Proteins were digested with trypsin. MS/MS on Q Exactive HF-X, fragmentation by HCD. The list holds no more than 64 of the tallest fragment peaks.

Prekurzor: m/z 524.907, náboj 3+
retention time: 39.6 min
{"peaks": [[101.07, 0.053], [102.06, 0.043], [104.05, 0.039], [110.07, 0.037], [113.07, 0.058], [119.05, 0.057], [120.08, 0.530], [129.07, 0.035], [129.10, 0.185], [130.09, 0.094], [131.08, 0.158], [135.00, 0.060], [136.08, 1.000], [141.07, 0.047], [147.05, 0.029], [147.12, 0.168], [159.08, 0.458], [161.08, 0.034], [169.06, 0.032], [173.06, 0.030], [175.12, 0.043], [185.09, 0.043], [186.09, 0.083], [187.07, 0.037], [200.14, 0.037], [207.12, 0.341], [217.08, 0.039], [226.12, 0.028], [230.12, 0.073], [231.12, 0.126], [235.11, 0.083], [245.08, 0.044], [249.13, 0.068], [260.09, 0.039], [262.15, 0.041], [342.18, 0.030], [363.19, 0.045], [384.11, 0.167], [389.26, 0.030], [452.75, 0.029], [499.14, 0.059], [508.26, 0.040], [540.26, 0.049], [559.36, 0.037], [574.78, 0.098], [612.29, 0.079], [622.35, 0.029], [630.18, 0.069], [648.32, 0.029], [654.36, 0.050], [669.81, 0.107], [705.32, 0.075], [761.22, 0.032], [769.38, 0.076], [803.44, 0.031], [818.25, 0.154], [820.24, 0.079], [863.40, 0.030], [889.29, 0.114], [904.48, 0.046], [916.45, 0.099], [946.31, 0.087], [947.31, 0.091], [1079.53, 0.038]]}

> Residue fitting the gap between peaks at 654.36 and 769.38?
The observed gap, 115.02, agrees with the residue mass of aspartate (D), 115.03.

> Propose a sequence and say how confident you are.
YADGSYFDKYTDK
How sure: 0.99

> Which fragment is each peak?
136.08: imm Y, 120.08: imm F, 159.08: internal-AD-CO, 207.12: a2, 129.10: y1-H2O, 147.12: y1, 669.81: y11²⁺, 916.45: y7, 130.09: y1-NH3, 235.11: b2, 612.29: y10²⁺, 769.38: y6, 705.32: y12²⁺, 654.36: y5, 540.26: y8²⁺, 363.19: y3, 262.15: y2, 217.08: internal-TD, 1079.53: y8, 187.07: internal-AD, 173.06: internal-DG

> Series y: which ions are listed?
y1, y2, y3, y5, y6, y7, y8, y10, y11 and y12.

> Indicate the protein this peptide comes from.
Ribonucleoside-diphosphate reductase (CNY62_10775, A0A1D2L5W9, Brochothrix thermosphacta), residues 529 to 541 (shared; other genes: 1).